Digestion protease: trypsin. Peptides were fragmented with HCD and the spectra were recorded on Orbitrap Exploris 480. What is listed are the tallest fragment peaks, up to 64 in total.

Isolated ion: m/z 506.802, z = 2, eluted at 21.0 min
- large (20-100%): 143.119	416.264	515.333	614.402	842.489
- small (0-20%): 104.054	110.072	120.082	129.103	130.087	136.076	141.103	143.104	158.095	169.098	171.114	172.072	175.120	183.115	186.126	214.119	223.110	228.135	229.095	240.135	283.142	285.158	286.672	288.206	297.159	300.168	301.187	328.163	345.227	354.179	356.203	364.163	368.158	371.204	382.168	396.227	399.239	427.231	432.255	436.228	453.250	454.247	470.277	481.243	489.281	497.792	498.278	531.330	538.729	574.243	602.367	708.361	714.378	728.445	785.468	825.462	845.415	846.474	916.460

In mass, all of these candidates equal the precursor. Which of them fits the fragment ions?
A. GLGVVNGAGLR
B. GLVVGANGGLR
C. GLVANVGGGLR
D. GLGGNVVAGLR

D fits best. The counts of b and y ions that match are 8 for A, 5 for B, 5 for C and 12 for D.

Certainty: very strong, 99%
Fragment matches:
143.119 a2
158.095 y1-17
171.114 b2
172.072 internal GN
175.120 y1
186.126 internal NV-28
214.119 internal NV
228.135 b3
229.095 internal GGN
285.158 b4
288.206 y2
328.163 internal GGNV
345.227 y3
399.239 y4-17
416.264 y4
481.243 b6-17
497.792 precursor-18(2+)
515.333 y5
614.402 y6
728.445 y7
785.468 y8
825.462 y9-17
842.489 y9